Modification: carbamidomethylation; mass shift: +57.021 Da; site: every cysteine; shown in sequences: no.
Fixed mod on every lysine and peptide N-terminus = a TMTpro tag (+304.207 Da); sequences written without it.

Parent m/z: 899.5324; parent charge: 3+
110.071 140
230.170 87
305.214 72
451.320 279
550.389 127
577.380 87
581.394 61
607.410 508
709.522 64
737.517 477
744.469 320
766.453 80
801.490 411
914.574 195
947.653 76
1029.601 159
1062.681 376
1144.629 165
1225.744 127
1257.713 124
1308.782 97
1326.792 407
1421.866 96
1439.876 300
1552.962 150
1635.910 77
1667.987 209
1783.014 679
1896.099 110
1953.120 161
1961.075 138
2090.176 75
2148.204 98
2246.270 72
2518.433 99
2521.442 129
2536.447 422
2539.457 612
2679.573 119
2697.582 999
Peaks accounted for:
mz,ion
451.320,y1+
550.389,y2+
607.410,y3+
744.469,y4+
801.490,y5+
914.574,y6+
1029.601,y7+
1144.629,y8+
1257.713,y9+
737.517,b1+
947.653,b3+
1062.681,b4+
1225.744,b5+
1326.792,b6+
1439.876,b7+
1552.962,b8+
1667.987,b9+
1783.014,b10+
1896.099,b11+
1953.120,b12+
2090.176,b13+
2246.270,b15+
1308.782,b6-H2O+
1421.866,b7-H2O+
709.522,a1+
110.071,imm H
305.214,cleaved tag
Interpretation: KPIDYTILDDIGHGVK
Estimated confidence: 99%
Modified residues: only the fixed ones
Share of listed intensity explained: 66%
Cleavages seen: 14 of 15
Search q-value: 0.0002
Protein: Thyroid hormone responsive protein (Abi2, O35823)
Protein positions: 69-84
Protein's organism: Rattus norvegicus
Precursor neutral mass: 2695.575 Da

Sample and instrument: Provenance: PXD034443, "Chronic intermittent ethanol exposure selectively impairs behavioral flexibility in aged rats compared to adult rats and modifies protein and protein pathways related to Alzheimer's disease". Material from Rattus norvegicus was analysed. Sample details: material: hippocampus; time: aged (70 weeks old at start); tmt mix: ethanol gavage and water gavage rats; fraction: 9. Protease: trypsin. The instrument was Q Exactive HF.